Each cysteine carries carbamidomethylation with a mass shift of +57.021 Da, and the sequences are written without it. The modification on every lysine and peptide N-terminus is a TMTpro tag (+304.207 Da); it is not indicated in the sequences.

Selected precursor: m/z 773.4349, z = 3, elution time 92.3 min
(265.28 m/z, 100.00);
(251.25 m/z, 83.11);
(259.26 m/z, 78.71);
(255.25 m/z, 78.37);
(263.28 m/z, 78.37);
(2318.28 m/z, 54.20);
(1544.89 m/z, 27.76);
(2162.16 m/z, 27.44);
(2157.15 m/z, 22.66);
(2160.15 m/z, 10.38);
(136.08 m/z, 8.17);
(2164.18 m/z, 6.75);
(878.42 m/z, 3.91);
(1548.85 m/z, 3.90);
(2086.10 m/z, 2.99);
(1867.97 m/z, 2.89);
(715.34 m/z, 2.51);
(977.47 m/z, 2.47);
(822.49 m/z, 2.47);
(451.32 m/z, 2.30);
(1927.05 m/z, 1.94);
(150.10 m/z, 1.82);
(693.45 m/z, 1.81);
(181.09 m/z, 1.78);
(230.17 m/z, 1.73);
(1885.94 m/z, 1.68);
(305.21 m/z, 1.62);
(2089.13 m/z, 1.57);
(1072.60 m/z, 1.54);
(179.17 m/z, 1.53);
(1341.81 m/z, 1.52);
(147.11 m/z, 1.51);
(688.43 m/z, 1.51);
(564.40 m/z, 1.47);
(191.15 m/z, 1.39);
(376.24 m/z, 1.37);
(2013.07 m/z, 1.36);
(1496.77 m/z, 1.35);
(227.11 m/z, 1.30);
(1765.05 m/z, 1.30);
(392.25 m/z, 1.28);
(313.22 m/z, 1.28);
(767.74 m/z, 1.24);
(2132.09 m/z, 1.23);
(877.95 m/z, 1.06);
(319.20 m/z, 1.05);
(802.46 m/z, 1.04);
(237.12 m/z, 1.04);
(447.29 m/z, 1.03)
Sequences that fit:
  SYCYVSKEELK, probable
Mods: only the fixed ones
Explained intensity: 13%
Bonds covered: 7 of 10
Precursor neutral mass: 2317.283 Da
Residues whose order the peaks leave open: Y2-C3, Y4-V5, S6-K7
Assigned peaks: 136.08 = imm Y | 392.25 = b1 | 451.32 = y1 | 564.40 = y2 | 693.45 = y3 | 715.34 = b3 | 822.49 = y4 | 877.95 = b9 2+ | 977.47 = b5 | 1341.81 = y6 | 1867.97 = b10 | 1927.05 = y10 | 2318.28 = prec

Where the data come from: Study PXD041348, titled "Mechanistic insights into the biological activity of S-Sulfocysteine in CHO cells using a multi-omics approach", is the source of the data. The specimen is from Cricetulus griseus. Sample details: run type: fraction series; strain: CHO-K1 GS; material: cells; extract: tryptic peptides, high pH reversed-phase fraction; fraction: fraction 3. The protease here was trypsin. Run on timsTOF Pro.